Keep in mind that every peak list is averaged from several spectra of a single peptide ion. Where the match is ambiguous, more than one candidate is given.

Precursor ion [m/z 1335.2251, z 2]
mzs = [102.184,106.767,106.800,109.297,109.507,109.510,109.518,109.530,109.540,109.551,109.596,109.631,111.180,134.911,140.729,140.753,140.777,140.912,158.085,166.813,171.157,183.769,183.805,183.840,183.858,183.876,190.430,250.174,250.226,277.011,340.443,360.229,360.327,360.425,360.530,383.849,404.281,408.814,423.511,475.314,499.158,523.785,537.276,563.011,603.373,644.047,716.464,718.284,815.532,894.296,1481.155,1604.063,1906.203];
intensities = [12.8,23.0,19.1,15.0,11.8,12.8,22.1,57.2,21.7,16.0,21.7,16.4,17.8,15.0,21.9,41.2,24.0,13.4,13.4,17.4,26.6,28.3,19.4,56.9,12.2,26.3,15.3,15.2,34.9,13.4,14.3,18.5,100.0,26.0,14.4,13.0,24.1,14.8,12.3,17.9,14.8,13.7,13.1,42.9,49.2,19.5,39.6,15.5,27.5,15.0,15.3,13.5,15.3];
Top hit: [+304.2054]-VAQLVVLAEDC[+57.0215]NQPDYVK[+304.2054], 90%
PTMs: an iTRAQ 8-plex tag on the N-terminus, carbamidomethylation on C11 and an iTRAQ 8-plex tag on K18 | Calculated monoisotopic mass: 2668.4356 Da | Matched intensity: 13% | Protein: Small ribosomal subunit protein eS12z (RPS12A, Q9S9P1) | Order taken from the database: V6-K18
Matched peaks: 404.281 [b1], 475.314 [b2], 603.373 [b3], 716.464 [b4], 815.532 [b5]

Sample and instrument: This one is from Arabidopsis thaliana. Fragmented using HCD.